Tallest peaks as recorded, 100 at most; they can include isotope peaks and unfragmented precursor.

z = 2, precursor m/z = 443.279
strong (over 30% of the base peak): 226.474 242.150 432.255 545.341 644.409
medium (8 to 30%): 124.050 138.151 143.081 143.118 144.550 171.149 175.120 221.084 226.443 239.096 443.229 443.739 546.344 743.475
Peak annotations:
143.081 → b2
175.120 → y1
242.150 → b3
432.255 → y4
545.341 → y5
546.344 → y5 iso1
644.409 → y6
743.475 → y7
Peptide matches:
#1 AAVVLSGLR [99%]
Chemical formula: C39H72N12O11
Explained intensity: 61%
Bond coverage: 5 of 8
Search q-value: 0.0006
Order taken from the database: S6-L8

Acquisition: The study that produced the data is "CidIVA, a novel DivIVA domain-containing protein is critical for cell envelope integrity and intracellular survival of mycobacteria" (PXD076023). FLAG immunoprecipitation from cell lysates; reduction with TCEP, alkylation with iodoacetamide, trypsin digestion 16 h at 37 °C, C18 cleanup; LC-MS/MS on Orbitrap, Proteome Discoverer results. Sample conditions: organism: Mycobacterium smegmatis; material: cell lysate immunoprecipitate; treatment: anti-FLAG pull-down; time: 12 h growth. Protease: trypsin. Run on orbitrap, fragmented with HCD.